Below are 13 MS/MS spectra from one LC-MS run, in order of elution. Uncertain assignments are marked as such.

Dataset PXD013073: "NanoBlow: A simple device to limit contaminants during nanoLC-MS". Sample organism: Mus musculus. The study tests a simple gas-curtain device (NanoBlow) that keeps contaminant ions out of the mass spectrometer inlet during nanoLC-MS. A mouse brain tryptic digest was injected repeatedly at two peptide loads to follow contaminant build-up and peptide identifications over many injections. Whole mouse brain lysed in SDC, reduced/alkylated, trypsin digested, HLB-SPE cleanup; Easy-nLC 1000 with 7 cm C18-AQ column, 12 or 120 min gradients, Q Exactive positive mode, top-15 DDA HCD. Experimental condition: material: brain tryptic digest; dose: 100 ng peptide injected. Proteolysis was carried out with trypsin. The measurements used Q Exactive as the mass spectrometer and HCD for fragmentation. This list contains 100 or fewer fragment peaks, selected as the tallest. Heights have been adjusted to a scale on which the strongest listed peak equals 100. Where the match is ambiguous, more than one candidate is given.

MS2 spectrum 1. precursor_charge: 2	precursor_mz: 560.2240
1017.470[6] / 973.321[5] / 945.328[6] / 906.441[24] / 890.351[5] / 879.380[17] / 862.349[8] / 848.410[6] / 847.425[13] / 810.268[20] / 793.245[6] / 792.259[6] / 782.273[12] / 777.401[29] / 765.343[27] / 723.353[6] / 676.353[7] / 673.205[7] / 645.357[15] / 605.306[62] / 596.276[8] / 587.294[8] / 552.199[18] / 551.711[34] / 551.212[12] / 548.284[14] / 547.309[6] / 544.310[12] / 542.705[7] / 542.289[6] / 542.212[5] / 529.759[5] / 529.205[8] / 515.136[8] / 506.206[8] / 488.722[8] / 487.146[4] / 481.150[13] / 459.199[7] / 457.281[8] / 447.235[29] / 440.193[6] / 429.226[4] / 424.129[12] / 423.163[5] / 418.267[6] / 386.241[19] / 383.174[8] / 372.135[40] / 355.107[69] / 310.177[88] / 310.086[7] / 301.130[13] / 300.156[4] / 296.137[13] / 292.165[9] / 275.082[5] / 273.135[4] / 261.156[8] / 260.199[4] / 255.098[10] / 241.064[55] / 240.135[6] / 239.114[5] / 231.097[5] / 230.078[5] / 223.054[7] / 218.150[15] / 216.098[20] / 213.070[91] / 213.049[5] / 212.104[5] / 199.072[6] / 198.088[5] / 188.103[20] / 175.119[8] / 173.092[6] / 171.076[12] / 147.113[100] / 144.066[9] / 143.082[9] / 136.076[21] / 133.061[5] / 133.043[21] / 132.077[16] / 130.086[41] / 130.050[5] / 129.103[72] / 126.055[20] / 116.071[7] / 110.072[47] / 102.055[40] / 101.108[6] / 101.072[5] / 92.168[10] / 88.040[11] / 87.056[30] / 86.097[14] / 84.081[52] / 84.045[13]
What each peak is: 147.113 [y1+ +K] | 310.177 [y2+ +Y] | 447.235 [y3+ +H] | 548.284 [y4+ +T] | 605.306 [y5+ +G] | 765.343 [y6+ +C(cam)] | 383.174 [y6++] | 879.380 [y7+ +N] | 440.193 [y7++] | 488.722 [y8++ +P] | 241.064 [b2+ +C(pyrocam)P] | 355.107 [b3+ +N] | 515.136 [b4+ +C(cam)] | 673.205 [b6+ +GT] | 810.268 [b7+ +H] | 129.103 [y1-H2O+] | 130.086 [y1-NH3+] | 292.165 [y2-H2O+] | 429.226 [y3-H2O+] | 587.294 [y5-H2O+] | 862.349 [y7-NH3+] | 223.054 [b2-H2O+] | 792.259 [b7-H2O+] | 793.245 [b7-NH3+] | 213.070 [a2+] | 487.146 [a4+] | 782.273 [a7+] | 551.212 [prec-H2O++] | 551.711 [prec-NH3++] | 212.104 [PN internal] | 239.114 [TH internal] | 273.135 [HY-CO internal] | 275.082 [NC(cam) internal] | 296.137 [GTH internal] | 301.130 [HY internal] | 372.135 [PNC(cam) internal] | 459.199 [GTHY internal] | 84.081 [K-NH3 immonium] | 87.056 [N immonium] | 101.108 [K immonium] | 110.072 [H immonium] | 133.043 [C(cam) immonium] | 136.076 [Y immonium]
Best hit: C(pyrocam)PNC(cam)GTHYK
Estimated probability: 0.90
Calculated mass: 1118.4274 Da
Precursor error: +5.4 ppm
Matched intensity: 66%

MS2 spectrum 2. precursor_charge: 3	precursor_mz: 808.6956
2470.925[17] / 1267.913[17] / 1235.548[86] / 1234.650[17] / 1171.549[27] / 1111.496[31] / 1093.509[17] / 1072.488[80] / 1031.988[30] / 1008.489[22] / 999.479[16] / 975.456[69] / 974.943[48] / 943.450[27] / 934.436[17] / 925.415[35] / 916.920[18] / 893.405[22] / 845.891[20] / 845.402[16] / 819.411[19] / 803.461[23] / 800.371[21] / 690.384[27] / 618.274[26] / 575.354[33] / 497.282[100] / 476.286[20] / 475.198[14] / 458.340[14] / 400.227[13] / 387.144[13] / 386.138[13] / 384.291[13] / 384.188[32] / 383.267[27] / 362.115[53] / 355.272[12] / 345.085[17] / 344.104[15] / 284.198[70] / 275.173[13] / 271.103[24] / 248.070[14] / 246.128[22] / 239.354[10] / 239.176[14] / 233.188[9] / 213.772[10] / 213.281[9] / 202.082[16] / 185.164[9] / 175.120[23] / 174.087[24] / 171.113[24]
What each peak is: 175.120 [y1+ +R] | 476.286 [y4+ +TSL] | 575.354 [y5+ +V] | 690.384 [y6+ +D] | 803.461 [y7+ +I] | 1234.650 [y11+] | 845.402 [y15++] | 925.415 [y16++ +C(cam)] | 974.943 [y17++ +V] | 1111.496 [y19++ +C(cam)I] | 202.082 [b2+ +NS] | 362.115 [b3+ +C(cam)] | 475.198 [b4+ +I] | 344.104 [b3-H2O+] | 345.085 [b3-NH3+] | 174.087 [a2+]
Best hit: NSC(cam)IVC(cam)NM(ox)GHSNTEIDVTSLR isolated at M+1
Estimated probability: 0.70
Competing matches: something else 0.30

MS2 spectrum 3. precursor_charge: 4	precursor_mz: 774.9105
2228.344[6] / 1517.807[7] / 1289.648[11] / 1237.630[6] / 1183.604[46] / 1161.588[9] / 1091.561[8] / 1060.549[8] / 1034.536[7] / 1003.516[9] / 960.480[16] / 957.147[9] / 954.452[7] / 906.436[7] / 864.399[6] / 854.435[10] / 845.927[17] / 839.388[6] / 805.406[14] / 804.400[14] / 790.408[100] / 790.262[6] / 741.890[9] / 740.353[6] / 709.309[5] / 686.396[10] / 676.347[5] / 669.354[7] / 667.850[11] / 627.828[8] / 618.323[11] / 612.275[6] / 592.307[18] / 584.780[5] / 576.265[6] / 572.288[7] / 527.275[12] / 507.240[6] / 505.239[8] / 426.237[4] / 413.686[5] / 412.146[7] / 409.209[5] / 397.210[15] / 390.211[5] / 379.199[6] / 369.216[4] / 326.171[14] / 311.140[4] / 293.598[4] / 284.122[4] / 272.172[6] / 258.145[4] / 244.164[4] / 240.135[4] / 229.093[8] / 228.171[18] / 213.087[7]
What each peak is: 244.164 [y2+ +PK] | 686.396 [y6+] | 1183.604 [y11+] | 592.307 [y11++] | 627.828 [y12++ +A] | 741.890 [y14++ +DL] | 790.408 [y15++ +P] | 527.275 [y15+++] | 854.435 [y16++ +Q] | 228.171 [b2+ +VK] | 1091.561 [b11+] | 1237.630 [y12-NH3+] | 845.927 [y16-NH3++] | 1161.588 [b23-NH3++] | 213.087 [PD internal] | 284.122 [EGP internal] | 326.171 [PDL internal] | 379.199 [PPPS internal] | 397.210 [PDLA internal] | 426.237 [PSLQ internal]
Best hit: VKPPPSPTTEGPSLQPDLAPEEAAGTQRPK isolated at M+1
Estimated probability: 0.70
Competing matches: VKPPPSPTTEGPSLQ(deam)PDLAPEEAAGTQRPK 0.10; something else 0.20
The extra dalton could be deamidation or an isotope peak.

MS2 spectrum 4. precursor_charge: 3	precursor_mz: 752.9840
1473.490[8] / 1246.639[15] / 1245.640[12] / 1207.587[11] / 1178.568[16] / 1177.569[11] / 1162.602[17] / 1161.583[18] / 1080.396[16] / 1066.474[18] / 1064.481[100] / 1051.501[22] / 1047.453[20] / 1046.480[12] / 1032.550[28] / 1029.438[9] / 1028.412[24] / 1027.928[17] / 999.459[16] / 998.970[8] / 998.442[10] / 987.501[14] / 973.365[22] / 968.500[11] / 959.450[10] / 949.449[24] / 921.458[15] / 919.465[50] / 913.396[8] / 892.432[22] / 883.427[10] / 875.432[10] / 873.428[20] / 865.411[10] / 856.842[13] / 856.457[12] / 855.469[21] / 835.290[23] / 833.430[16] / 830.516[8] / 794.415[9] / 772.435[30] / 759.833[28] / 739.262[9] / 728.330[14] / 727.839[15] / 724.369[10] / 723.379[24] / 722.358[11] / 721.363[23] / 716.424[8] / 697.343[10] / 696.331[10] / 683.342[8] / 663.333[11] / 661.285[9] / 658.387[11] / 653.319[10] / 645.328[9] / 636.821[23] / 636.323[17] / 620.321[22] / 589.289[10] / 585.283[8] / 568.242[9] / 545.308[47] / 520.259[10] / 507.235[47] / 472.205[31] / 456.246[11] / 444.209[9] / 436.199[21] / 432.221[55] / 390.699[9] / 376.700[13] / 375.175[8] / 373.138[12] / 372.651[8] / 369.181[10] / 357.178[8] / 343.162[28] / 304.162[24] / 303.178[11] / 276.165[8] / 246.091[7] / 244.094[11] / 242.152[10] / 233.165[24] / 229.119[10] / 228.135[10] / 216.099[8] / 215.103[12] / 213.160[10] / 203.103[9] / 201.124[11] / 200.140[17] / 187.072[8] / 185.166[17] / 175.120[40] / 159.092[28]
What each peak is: 175.120 [y1+ +R] | 303.178 [y2+ +Q] | 432.221 [y3+ +E] | 696.331 [y5+ +TY] | 856.842 [y13++] | 913.396 [y14++ +L] | 1027.928 [y16++ +ND] | 203.103 [b2+ +TT] | 159.092 [W immonium]
Best hit: TTNDLEDSYGQEWTYEQR with a sodium ion in place of a proton (+21.982 Da); the site is not settled
Estimated probability: 0.40
Competing matches: something else 0.60

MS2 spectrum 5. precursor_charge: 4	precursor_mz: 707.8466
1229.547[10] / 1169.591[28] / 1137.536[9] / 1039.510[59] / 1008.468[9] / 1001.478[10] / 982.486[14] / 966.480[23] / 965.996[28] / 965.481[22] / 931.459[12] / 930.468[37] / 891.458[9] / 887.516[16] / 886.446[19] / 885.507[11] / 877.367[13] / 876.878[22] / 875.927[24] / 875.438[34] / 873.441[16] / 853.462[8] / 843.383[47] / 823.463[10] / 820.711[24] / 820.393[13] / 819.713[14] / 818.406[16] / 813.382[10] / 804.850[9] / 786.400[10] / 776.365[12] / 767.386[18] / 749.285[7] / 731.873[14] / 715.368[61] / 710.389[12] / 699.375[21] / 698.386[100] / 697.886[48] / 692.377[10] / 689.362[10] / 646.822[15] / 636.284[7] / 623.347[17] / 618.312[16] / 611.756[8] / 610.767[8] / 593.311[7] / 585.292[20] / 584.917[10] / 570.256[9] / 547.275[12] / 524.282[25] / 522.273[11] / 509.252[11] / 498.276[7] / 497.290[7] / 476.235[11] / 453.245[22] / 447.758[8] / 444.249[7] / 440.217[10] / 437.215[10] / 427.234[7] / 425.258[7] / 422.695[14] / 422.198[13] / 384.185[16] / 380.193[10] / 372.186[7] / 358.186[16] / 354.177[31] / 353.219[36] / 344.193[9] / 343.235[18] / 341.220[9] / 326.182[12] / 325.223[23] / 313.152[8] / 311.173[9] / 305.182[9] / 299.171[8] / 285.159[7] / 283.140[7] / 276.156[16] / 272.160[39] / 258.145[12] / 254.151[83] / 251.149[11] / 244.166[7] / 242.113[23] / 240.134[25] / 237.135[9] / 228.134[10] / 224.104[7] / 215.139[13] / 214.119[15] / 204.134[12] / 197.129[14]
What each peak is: no assignments
Best hit: no peptide assigned

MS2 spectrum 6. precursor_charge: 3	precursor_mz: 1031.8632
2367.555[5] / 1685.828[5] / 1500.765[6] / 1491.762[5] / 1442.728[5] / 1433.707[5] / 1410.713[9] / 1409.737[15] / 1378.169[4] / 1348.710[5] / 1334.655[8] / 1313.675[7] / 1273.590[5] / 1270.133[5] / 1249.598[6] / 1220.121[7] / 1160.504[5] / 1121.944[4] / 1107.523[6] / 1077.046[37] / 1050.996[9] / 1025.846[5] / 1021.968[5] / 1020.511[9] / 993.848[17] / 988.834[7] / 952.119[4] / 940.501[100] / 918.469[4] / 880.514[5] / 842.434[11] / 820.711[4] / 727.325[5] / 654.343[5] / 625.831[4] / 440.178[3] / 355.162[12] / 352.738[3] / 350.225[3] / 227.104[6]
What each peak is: 940.501 [y7+] | 1220.121 [y21++] | 918.469 [y24+++ +QSV] | 654.343 [b6+] | 880.514 [b8+ +LL] | 842.434 [b15++] | 1077.046 [b20++] | 1025.846 [prec-NH3+++] | 227.104 [PE internal] | 355.162 [PEQ internal]
Best hit: IPEQSVLLLHAC(cam)AHNPTGVDPRPEQWK isolated at M+1
Estimated probability: 0.40
Competing matches: IPEQSVLLLHAC(cam)AHN(deam)PTGVDPRPEQWK 0.15; something else 0.45

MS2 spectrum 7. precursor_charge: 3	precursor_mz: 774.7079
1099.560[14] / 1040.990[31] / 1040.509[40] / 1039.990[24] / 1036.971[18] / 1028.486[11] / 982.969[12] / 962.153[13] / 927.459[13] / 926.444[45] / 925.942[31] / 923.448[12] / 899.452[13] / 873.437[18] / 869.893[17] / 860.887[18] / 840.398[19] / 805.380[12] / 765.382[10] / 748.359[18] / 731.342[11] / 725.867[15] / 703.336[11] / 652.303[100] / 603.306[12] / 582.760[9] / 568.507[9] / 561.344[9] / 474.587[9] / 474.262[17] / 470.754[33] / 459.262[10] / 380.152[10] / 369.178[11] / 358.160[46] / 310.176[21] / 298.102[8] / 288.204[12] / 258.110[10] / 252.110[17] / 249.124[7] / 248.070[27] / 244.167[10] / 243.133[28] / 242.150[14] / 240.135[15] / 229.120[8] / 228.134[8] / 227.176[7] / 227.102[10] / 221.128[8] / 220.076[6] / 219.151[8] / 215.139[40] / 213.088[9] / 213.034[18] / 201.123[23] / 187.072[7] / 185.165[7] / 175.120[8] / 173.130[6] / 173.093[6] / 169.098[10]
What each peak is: 310.176 [y2+ +YK] | 923.448 [y7+] | 805.380 [y13++] | 869.893 [y14++ +Q(deam)] | 926.444 [y15++ +L] | 982.969 [y16++ +L] | 1040.509 [y17++ +D] | 243.133 [b2+ +LE] | 358.160 [b3+ +D] | 899.452 [b8+] | 703.336 [y11-H2O++] | 860.887 [y14-H2O++] | 215.139 [a2+]
Best hit: LEDLLQ(deam)DAQDEKEQLNEYK
Estimated probability: 0.50
Competing matches: LEDLLQDAQ(deam)DEKEQLNEYK 0.25; LEDLLQDAQDEKEQLNEYK isolated at M+1 0.10; something else 0.15

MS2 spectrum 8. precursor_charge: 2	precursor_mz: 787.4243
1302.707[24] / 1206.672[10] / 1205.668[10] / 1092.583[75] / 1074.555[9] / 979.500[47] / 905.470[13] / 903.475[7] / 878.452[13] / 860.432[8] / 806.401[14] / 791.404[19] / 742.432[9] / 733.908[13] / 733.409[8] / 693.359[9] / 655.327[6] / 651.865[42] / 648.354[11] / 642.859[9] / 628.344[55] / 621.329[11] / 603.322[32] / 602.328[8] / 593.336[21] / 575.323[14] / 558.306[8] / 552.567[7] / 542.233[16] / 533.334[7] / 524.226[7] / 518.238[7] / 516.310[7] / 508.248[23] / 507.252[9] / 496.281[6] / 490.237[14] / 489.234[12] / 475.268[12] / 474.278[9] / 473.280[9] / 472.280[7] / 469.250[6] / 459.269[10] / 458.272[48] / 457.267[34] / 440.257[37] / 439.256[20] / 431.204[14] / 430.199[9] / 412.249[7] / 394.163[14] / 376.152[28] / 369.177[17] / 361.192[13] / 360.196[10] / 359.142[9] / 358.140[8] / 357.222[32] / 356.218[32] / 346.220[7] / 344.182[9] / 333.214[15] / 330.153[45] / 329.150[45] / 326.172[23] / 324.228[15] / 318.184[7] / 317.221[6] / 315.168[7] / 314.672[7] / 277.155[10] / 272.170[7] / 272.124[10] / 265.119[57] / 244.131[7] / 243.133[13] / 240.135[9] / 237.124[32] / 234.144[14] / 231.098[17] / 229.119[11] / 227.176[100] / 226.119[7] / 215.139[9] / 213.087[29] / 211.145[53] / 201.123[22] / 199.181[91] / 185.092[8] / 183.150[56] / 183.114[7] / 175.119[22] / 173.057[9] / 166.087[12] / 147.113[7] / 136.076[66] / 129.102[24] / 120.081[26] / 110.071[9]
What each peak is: 147.113 [y1+ +K] | 234.144 [y2+ +S] | 333.214 [y3+ +V] | 533.334 [y5+ +SI] | 648.354 [y6+ +D] | 878.452 [y8+ +TE] | 979.500 [y9+ +T] | 1092.583 [y10+ +L] | 1205.668 [y11+ +I] | 1302.707 [y12+ +P] | 651.865 [y12++] | 173.057 [b2+ +GD] | 272.124 [b3+ +V] | 369.177 [b4+ +P] | 129.102 [y1-H2O+] | 516.310 [y5-NH3+] | 860.432 [y8-H2O+] | 1074.555 [y10-H2O+] | 642.859 [y12-H2O++] | 244.131 [a3+] | 1206.672 [y11+ 13C]
Best hit: GDVPILTTEDSIVSK
Estimated probability: 0.99
Calculated mass: 1572.8247 Da
Precursor error: +6.0 ppm
Matched intensity: 19%

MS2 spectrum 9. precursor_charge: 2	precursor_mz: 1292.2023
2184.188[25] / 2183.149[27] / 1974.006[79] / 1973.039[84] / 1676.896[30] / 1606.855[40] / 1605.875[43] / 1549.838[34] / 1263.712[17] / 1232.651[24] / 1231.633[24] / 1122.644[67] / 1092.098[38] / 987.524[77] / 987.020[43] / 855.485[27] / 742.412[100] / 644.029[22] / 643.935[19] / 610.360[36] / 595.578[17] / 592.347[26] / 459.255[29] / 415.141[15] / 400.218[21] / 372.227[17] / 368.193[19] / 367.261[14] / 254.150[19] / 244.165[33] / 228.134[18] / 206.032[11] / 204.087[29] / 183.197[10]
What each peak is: 244.165 [y2+ +PK] | 372.227 [y3+ +Q] | 459.255 [y4+ +S] | 742.412 [y7+ +PSV] | 855.485 [y8+ +L] | 1122.644 [y11+ +PGL] | 1605.875 [y16+] | 1676.896 [y17+ +A] | 1973.039 [y20+ +PQA] | 987.020 [y20++] | 2183.149 [y22+ +PL] | 1092.098 [y22++] | 400.218 [b4+] | 610.360 [b6+ +PL] | 254.150 [b3-H2O+] | 592.347 [b6-H2O+] | 228.134 [VQ internal] | 368.193 [PQAA internal] | 987.524 [y20++ 13C]
Best hit: ATVQPLPQAAGPSNQPGLLPSVSQPK isolated at M+1
Estimated probability: 0.65
Competing matches: ATVQPLPQAAGPSN(deam)QPGLLPSVSQPK 0.10; ATVQPLPQAAGPSNQ(deam)PGLLPSVSQPK 0.05; ATVQPLPQ(deam)AAGPSNQPGLLPSVSQPK 0.05

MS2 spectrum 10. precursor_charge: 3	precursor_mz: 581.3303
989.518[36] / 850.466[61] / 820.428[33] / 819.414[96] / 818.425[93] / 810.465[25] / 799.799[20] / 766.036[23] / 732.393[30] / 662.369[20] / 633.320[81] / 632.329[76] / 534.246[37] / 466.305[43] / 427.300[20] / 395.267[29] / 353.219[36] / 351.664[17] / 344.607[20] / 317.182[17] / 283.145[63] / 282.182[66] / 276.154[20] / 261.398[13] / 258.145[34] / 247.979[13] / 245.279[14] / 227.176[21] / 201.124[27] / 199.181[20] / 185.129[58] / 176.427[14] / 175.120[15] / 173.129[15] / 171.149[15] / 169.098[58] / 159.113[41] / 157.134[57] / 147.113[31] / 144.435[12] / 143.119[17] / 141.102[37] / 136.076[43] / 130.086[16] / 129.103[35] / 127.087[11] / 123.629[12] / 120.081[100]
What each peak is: 147.113 [y1+ +K] | 276.154 [y2+ +E] | 534.246 [y4+ +EQ(deam)] | 633.320 [y5+ +V] | 819.414 [y7+ +SV] | 989.518 [y9+ +GI] | 185.129 [b2+ +IA] | 282.182 [b3+ +P] | 353.219 [b4+ +A] | 466.305 [b5+ +L] | 810.465 [b9+] | 129.103 [y1-H2O+] | 130.086 [y1-NH3+] | 258.145 [y2-H2O+] | 157.134 [a2+] | 395.267 [PALI internal]
Best hit: IAPALISSGISVVEQ(deam)EK
Estimated probability: 0.98
Calculated mass: 1740.9509 Da
Precursor error: +10.4 ppm
Matched intensity: 41%

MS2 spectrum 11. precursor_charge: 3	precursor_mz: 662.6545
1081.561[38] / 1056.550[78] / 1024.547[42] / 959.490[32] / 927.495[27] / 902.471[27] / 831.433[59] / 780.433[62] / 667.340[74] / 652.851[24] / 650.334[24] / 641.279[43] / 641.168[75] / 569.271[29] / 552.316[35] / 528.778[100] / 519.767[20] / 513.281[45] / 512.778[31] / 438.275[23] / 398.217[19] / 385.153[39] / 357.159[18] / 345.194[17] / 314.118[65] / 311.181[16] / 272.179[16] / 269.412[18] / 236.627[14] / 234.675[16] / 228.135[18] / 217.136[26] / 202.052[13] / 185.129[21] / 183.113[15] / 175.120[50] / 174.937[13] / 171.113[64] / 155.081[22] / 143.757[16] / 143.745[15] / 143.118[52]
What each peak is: 175.120 [y1+ +R] | 831.433 [y8+] | 902.471 [y9+ +A] | 959.490 [y10+ +G] | 1056.550 [y11+ +P] | 528.778 [y11++] | 314.118 [b3+ +C(pyrocam)IG] | 385.153 [b4+ +A] | 569.271 [b6+ +IA] | 519.767 [y11-H2O++] | 357.159 [a4+]
Best hit: C(pyrocam)IGAIAMTEPGAGSDLQGVR
Estimated probability: 0.40
Competing matches: something else 0.60

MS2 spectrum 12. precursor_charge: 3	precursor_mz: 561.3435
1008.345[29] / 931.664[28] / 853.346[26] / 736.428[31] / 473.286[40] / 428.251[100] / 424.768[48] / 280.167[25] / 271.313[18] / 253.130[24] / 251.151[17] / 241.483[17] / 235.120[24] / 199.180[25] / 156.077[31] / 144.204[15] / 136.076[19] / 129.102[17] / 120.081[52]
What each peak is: 428.251 [y4+] | 424.768 [y8++] | 473.286 [y9++ +P] | 736.428 [b7+] | 129.102 [y1-H2O+]
Best hit: EPVPSILPPPLIPPSK isolated at M+1
Estimated probability: 0.60
Competing matches: something else 0.40

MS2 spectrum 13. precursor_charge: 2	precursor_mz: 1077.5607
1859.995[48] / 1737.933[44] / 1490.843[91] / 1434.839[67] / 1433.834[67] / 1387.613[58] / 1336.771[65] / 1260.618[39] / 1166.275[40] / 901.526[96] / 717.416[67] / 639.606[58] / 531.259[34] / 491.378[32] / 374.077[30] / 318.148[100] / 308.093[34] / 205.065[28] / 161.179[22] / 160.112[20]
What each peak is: 901.526 [y8+] | 1336.771 [y12+] | 1433.834 [y13+ +P] | 717.416 [y13++] | 1490.843 [y14+ +G] | 1737.933 [y16+ +SC(cam)] | 205.065 [b2+ +M(ox)G] | 318.148 [b3+ +L] | 1434.839 [y13+ 13C]
Best hit: M(ox)GLVSC(cam)GPPPQLPLAQIFGR
Estimated probability: 0.90
Calculated mass: 2153.1126 Da
Precursor error: -2.6 ppm
Matched intensity: 60%